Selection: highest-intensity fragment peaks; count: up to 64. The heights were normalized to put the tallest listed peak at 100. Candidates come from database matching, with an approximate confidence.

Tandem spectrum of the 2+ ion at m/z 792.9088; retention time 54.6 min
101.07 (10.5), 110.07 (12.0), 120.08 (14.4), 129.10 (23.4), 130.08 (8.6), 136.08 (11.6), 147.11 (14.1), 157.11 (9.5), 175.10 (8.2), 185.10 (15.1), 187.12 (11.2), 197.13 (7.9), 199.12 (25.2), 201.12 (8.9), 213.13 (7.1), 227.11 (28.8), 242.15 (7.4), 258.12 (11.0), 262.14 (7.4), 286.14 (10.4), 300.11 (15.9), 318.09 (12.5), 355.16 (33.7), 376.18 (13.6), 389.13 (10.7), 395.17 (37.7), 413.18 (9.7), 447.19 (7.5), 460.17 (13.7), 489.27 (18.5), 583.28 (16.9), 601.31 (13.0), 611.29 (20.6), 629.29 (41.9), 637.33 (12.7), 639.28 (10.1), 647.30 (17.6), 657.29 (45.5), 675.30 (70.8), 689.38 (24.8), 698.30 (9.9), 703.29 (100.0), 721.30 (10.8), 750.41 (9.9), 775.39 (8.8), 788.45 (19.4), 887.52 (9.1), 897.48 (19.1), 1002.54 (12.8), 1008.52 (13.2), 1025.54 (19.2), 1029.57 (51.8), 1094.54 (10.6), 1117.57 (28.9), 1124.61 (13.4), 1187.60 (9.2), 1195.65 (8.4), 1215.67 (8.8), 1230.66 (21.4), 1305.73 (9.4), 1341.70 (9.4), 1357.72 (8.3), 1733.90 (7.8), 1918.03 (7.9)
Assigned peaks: y1 +K 147.11 | y2 +D 262.14 | y3 +N 376.18 | y4 +L 489.27 | y6 +SI 689.38 | y7 +V 788.45 | y8 +V 887.52 | y9 +D 1002.54 | y10 +D 1117.57 | y11 +L 1230.66 | b3 +PEQ 355.16 | b5 +LD 583.28 | b6 +D 698.30 | y12-NH3 1341.70 | immonium Q 101.07
Proposed sequence: PEQLDDVVSILNDK
Match confidence: 99%
PTMs: none; Intensity explained: 22%; Bonds covered: 10 of 13; Termini: one end was not made by the enzyme

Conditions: Enzymatic digestion was performed using trypsin.